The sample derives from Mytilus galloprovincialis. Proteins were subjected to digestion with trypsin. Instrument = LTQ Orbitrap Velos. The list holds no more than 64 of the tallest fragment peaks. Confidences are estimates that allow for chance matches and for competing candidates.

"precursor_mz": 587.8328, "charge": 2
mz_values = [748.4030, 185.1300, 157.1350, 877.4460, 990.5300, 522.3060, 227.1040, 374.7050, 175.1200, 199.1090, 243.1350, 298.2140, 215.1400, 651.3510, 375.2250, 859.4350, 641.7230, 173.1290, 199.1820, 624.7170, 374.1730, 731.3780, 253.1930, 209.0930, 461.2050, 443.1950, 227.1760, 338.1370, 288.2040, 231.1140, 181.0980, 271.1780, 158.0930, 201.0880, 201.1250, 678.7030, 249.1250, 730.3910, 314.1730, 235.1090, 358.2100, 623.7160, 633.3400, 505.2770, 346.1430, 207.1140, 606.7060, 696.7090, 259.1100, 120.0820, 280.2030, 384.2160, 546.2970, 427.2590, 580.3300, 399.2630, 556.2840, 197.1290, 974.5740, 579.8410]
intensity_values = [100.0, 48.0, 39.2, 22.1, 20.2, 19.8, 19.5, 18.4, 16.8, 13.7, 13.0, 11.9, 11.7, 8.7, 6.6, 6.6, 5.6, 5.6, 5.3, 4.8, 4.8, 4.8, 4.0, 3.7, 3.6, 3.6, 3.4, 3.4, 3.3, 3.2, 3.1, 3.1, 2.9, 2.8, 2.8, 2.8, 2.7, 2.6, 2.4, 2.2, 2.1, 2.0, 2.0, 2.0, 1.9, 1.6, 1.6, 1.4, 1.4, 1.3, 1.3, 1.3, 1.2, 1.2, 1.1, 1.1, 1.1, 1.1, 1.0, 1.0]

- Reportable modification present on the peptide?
  No, nothing to report.

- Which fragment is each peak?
  175.1200 y1 +R; 288.2040 y2 +I; 522.3060 y4 +FS; 651.3510 y5 +E; 748.4030 y6 +P; 374.7050 y6^2; 877.4460 y7 +E; 990.5300 y8 +L; 185.1300 b2 +AL; 298.2140 b3 +L; 427.2590 b4 +E; 158.0930 y1-NH3; 271.1780 y2-NH3; 358.2100 y3-NH3; 505.2770 y4-NH3; 633.3400 y5-H2O; 730.3910 y6-H2O; 731.3780 y6-NH3; 859.4350 y7-H2O; 280.2030 b3-H2O; 157.1350 a2; 399.2630 a4; 173.1290 int SI-CO; 199.1090 int EP-CO; 199.1820 int LL-CO; 201.1250 int SI; 207.1140 int FS-CO; 209.0930 int EP-H2O; 215.1400 int LE-CO; 227.1040 int EP; 227.1760 int LL; 235.1090 int FS; 243.1350 int LE; 374.1730 int PEF; 461.2050 int PEFS; 120.0820 immonium F

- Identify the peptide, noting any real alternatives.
  ALLEPEFSIR
Conf.: very strong, 99%

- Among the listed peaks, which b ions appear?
  b2, b3 and b4.